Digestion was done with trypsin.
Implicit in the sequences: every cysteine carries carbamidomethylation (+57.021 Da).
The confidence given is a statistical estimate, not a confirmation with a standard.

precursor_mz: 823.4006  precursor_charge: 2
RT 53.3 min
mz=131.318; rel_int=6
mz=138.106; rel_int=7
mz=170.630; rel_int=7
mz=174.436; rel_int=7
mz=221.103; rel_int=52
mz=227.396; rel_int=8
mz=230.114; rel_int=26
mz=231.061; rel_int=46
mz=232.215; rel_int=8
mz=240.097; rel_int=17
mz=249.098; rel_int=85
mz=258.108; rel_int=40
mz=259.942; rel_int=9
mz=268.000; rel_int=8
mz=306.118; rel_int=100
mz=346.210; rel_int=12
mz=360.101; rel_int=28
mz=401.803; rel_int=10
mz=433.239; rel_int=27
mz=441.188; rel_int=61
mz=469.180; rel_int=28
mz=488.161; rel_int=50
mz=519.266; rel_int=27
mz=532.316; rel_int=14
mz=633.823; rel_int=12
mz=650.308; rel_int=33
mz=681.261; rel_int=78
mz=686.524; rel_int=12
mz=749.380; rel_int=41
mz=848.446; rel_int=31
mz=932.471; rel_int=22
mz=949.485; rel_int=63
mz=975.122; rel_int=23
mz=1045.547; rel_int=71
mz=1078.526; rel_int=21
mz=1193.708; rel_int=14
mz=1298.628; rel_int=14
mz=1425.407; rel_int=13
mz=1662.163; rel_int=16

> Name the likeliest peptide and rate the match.
DDEQILDLGDVSAQK, probability 0.99

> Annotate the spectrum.
346.21: y3 +AQK, 433.24: y4 +S, 532.32: y5 +V, 932.47: y9, 1045.55: y10 +L, 231.06: b2 +DD, 360.10: b3 +E, 488.16: b4 +Q

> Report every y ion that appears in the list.
y3, y4, y5, y9 and y10.

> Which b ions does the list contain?
b2, b3 and b4.